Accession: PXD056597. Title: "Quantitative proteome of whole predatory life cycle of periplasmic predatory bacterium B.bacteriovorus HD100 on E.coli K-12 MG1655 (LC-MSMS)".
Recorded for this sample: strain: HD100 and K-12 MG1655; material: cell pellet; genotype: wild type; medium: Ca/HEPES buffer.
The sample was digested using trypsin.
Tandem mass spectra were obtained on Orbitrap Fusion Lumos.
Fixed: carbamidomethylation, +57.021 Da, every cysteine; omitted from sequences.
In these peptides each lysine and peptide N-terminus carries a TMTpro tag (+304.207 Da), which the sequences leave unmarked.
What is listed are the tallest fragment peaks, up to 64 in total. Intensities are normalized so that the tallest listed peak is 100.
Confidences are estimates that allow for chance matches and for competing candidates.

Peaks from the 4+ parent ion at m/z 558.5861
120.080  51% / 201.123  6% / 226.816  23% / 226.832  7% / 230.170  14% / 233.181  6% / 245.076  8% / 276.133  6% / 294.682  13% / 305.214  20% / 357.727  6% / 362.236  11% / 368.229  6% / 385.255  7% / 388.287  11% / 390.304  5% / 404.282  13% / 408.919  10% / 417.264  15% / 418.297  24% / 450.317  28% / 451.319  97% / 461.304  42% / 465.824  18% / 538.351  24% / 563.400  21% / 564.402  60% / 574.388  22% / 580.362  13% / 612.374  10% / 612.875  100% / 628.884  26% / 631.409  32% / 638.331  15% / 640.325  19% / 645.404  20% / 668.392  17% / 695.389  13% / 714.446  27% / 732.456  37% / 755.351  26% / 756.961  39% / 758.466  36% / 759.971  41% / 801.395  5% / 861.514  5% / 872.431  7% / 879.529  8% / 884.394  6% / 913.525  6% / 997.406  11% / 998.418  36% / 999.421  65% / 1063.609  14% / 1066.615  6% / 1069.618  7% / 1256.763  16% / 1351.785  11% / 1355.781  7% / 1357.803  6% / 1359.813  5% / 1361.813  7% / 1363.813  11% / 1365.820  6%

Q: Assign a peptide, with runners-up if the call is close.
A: VGIGTFQPKDEK (firm, 99%)

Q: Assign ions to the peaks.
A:
y5 2+	612.875
y1	451.319
Imm-F	120.080
b2	461.304
b9-H2O 2+	759.971
b5	732.456
b4	631.409
b5-H2O	714.446
b3	574.388
intact tag	305.214
y6-NH3 2+	668.392
b1	404.282
y3	695.389
y2	580.362
y5 3+	408.919
b6	879.529
internal-DE	245.076
internal-FQ	276.133
b6-H2O	861.514
Apparently also in the isolation window: GYDDEDILK (3+, m/z 559.31): y2 564.402, b3 640.325, b4 755.351, b5 884.394, b6 999.421